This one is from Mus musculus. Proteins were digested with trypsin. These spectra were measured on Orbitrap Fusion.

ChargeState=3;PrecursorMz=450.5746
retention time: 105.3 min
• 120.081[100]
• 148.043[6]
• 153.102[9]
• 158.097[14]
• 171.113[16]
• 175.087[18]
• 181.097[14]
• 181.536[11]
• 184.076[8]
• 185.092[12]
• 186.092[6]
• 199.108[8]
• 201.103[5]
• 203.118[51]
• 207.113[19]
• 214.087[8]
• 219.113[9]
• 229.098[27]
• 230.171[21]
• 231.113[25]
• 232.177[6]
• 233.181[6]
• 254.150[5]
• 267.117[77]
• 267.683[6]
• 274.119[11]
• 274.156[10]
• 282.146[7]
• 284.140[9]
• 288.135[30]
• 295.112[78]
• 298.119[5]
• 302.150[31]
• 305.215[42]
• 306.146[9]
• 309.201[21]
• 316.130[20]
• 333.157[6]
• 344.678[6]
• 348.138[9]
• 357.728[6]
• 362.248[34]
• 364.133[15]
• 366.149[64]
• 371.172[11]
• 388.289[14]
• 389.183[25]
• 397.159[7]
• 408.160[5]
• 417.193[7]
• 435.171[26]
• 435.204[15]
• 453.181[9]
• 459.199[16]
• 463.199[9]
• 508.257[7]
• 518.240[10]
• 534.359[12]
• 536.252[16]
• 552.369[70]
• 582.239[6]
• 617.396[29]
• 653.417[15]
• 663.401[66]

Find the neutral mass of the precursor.
A neutral mass of 1348.702 Da follows from (m/z − 1.00728) × 3.

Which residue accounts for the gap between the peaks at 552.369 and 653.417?
Gap: 101.048 | Match: threonine (T) | Residue mass: 101.048

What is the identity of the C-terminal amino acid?
Lysine [K].

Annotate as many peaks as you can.
| m/z | ion |
|---|---|
| 552.37 | y2 +TK[TMTpro] |
| 653.42 | y3 +T |
| 295.11 | b2 +M[Oxidation]F |
| 366.15 | b3 +A |
| 453.18 | b4 +S |
| 534.36 | y2-H2O |
| 267.68 | y2-H2O^2 |
| 231.11 | b2-CH4SO |
| 302.15 | b3-CH4SO |
| 348.14 | b3-H2O |
| 389.18 | b4-CH4SO |
| 435.17 | b4-H2O |
| 536.25 | b5-CH4SO |
| 582.24 | b5-H2O |
| 267.12 | a2 |
| 288.14 | FAS-H2O internal |
| 306.15 | FAS internal |
| 120.08 | imm F |
| 305.22 | tag ion |

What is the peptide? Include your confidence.
M[Oxidation]FASFPTTK[TMTpro] (99%)

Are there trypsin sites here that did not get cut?
Zero missed sites.

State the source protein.
Hemoglobin subunit alpha (Hba, P01942), residues 33 to 41 (not unique: other genes encoding it, 8).